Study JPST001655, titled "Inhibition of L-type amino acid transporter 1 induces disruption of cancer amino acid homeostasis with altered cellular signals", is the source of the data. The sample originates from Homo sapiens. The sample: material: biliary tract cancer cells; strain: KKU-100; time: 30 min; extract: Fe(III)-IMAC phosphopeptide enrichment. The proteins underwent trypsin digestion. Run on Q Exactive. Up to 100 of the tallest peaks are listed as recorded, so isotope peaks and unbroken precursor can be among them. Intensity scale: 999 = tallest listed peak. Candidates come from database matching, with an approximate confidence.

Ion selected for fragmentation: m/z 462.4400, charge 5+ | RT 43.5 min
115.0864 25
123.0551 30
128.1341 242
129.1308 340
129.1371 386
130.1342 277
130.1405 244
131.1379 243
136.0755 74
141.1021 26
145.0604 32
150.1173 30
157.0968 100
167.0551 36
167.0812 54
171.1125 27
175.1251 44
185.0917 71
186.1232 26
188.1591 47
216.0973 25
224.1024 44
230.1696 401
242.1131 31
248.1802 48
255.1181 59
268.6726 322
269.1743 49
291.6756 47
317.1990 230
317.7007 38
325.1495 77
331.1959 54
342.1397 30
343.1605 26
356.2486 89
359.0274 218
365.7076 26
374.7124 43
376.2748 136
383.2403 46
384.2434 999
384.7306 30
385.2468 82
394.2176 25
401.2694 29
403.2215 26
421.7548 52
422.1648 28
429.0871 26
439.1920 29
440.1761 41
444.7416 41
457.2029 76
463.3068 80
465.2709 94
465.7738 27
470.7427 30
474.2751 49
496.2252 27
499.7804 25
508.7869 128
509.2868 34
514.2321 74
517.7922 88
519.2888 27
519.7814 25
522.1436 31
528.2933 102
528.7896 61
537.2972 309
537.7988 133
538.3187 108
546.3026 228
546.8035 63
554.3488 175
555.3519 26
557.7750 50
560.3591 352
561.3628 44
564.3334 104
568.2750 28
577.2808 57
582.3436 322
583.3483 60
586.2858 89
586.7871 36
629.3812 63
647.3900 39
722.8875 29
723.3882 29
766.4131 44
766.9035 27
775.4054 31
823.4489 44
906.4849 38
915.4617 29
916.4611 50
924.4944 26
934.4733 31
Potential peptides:
#1 (tmt)-PGPTPSGTNVGSSGRS(ph)PSK(tmt), strong
#2 (tmt)-PGPTPSGTNVGSS(ph)GRSPSK(tmt), very weak
The doubt is over which residue is modified.
PTMs: a TMT 6/10/11-plex tag on the N-terminus, phosphorylation on S16 and a TMT 6/10/11-plex tag on K19 | Molecular formula: C88[13C]8H161N26[15N]2O35P | Calculated mass: 2307.1626 Da | Precursor mass error: +0.4 ppm | From protein: Protein transport protein Sec61 subunit beta (SEC61B, P60468) | Protein's organism: Homo sapiens | Observed mass: 2307.164 Da | Residues the ladder does not order: P1-G2, P3-T4, P5-G7, N9-V10, G14-S16, P17-S18
Labelled peaks for the leading candidate:
y(1) +K(tmt): 376.2748
y(3) +PS: 560.3591
y(6) 2+ +GRS(ph): 470.7427
y(8) 2+ +SS: 557.7750
y(9) 2+ +G: 586.2858
b(2) +(tmt)-PG: 384.2434
b(4) +PT: 582.3436
b(7) +PSG: 823.4489
b(8) +T: 924.4944
y(4)-H3PO4: 629.3812
y(6)-H3PO4 2+: 421.7548
y(7)-H3PO4 2+: 465.2709
y(8)-H3PO4 2+: 508.7869
y(9)-H3PO4 2+: 537.2972
y(9)-H2O 2+: 577.2808
y(13)-H3PO4 2+: 722.8875
b(4)-H2O: 564.3334
b(8)-H2O: 906.4849
a(2): 356.2486
a(4): 554.3488
internal-SG: 145.0604
internal-VG: 157.0968
internal-PS-H2O: 167.0812
internal-PS: 185.0917
internal-TN: 216.0973
internal-PSG-H2O: 224.1024
internal-PSG: 242.1131
internal-TPSG: 343.1605
internal-PSGTN: 457.2029
whole tag: 230.1696
reporter ion: 128.1341
reporter ion: 129.1308
reporter ion: 129.1371
reporter ion: 130.1342
reporter ion: 130.1405
reporter ion: 131.1379
b(2) isotope: 385.2468
y(7)-H3PO4 2+ isotope: 465.7738
y(8)-H3PO4 2+ isotope: 509.2868
y(9)-H3PO4 2+ isotope: 537.7988
a(4) isotope: 555.3519
y(3) isotope: 561.3628
b(4) isotope: 583.3483
y(9) 2+ isotope: 586.7871
y(13)-H3PO4 2+ isotope: 723.3882